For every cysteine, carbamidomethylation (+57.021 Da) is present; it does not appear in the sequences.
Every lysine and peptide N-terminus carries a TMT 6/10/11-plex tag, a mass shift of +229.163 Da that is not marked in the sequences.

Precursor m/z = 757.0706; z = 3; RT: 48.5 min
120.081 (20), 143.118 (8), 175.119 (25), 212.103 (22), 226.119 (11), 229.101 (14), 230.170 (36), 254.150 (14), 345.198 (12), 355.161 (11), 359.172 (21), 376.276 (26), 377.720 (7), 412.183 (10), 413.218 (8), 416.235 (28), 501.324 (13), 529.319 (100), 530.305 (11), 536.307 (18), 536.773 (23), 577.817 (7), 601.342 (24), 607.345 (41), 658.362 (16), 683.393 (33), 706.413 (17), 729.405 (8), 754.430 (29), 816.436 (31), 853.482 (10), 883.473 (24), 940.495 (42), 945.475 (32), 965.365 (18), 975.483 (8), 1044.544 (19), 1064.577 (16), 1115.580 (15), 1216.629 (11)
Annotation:
| m/z | ion |
|---|---|
| 175.119 | y1 +R |
| 530.305 | y5 |
| 601.342 | y6 +A |
| 729.405 | y7 +Q |
| 816.436 | y8 +S |
| 945.475 | y9 +E |
| 1044.544 | y10 +V |
| 1115.580 | y11 +A |
| 1216.629 | y12 +T |
| 345.198 | b1 +D |
| 416.235 | b2 +A |
| 529.319 | b3 +L |
| 683.393 | b5 +PG |
| 754.430 | b6 +A |
| 883.473 | b7 +E |
| 940.495 | b8 +G |
| 501.324 | a3 |
| 226.119 | PGA internal |
| 355.161 | PGAE internal |
| 412.183 | PGAEG internal |
| 230.170 | intact tag |
Proposed sequence: DALPGAEGLTAVESQAGNLAR - 0.99
Modified residues: only the fixed ones
Monoisotopic mass: 2268.1913 Da
Precursor error: -0.6 ppm
Explained intensity: 62%
Bond coverage: 16 of 20
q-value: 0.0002
Observed mass: 2268.190 Da
Order not shown by the fragments: P4-G5, G17-A20

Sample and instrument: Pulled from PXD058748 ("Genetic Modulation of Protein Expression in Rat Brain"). The sample was taken from Rattus norvegicus. Brain proteomes of two parental rat strains and 29 HXB/BXH recombinant inbred strains were profiled by TMT-based proteomics to map genetic regulation of protein expression. Runs are fractions of pooled TMT-labelled samples, so individual strains are mixed within each run. The protein sample was treated with trypsin for digestion. Spectra were acquired by HCD fragmentation; the instrument was Orbitrap Fusion.